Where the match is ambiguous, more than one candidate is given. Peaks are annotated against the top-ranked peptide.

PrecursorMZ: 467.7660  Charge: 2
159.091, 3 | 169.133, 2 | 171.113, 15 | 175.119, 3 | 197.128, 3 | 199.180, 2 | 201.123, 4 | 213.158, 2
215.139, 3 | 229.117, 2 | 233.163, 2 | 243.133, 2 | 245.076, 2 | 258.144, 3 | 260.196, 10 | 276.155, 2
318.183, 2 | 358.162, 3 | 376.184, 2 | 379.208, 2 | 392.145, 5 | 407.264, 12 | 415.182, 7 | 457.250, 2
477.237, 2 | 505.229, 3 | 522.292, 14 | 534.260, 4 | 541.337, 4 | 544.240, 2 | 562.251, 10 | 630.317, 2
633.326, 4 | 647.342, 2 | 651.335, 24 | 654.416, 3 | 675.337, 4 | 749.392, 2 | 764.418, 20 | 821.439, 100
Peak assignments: 260.20 [y2] | 407.26 [y3] | 522.29 [y4] | 651.34 [y5] | 764.42 [y6] | 821.44 [y7] | 171.11 [b2] | 675.34 [b6] | 633.33 [y5-18] | 647.34 [a6] | 215.14 [internal IE-28] | 243.13 [internal IE] | 245.08 [internal ED] | 358.16 [internal IED] | 376.18 [internal DFL] | 392.15 [internal EDF] | 415.18 [internal GIED] | 505.23 [internal IEDF]
Call: IGIEDFLK
Probability: 0.99
Modified residues: none
Monoisotopic mass: 933.5171 Da
Explained intensity: 78%
Bond coverage: 6 of 7
Protein: Methionine--tRNA ligase (metG', O66738)
Location: 7-14
Protein's organism: Aquifex aeolicus
Precursor neutral mass: 933.517 Da
Residues whose order the peaks leave open: L7-K8

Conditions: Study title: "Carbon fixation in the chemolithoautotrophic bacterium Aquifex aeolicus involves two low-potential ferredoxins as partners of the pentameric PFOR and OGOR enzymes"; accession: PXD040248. Taxonomy: Aquifex aeolicus. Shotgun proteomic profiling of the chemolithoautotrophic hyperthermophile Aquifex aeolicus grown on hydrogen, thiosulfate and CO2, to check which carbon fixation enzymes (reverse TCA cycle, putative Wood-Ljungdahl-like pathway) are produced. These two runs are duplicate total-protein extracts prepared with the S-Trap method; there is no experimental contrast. Sample conditions: strain: VF5; material: cells; medium: SME mineral medium with thiosulfate under H2/CO2; time: late exponential phase; extract: total protein extract (5% SDS), S-Trap digestion. Protein cleavage by trypsin. The spectra come from Q Exactive, and fragmentation was by HCD.